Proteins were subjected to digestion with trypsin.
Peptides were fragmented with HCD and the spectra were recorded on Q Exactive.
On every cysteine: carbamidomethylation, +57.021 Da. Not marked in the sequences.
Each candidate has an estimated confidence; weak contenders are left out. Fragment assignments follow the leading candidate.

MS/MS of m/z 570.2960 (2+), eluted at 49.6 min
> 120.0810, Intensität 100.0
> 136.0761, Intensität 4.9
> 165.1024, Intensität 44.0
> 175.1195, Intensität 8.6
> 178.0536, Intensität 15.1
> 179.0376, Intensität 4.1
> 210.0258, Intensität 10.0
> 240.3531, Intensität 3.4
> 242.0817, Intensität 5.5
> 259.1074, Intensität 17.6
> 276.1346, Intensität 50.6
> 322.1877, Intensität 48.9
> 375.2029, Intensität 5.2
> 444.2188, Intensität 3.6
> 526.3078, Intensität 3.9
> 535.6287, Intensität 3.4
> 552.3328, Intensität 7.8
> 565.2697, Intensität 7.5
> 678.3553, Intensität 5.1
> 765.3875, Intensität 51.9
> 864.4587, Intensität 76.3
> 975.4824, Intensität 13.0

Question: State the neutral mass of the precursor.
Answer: In daltons, 1138.577, from (m/z − 1.00728) × 2.

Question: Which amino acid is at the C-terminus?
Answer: Arginine (R)

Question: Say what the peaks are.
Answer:
immonium F 120.0810
y1+ 175.1195
b2-NH3+ 259.1074
b2+ 276.1346
y2+ 322.1877
b3+ 375.2029
b4-H2O+ 444.2188
y4+ 565.2697
y5+ 678.3553
y6+ 765.3875
y7+ 864.4587
y8-NH3+ 975.4824

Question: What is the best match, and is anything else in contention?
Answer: FQVSIQDFR
Estimated confidence: firm, 99%
Other possibilities: nothing close

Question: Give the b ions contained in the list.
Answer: b2 and b3.

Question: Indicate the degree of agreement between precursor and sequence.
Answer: Error in ppm: +0.3 (calculated m/z 570.2958).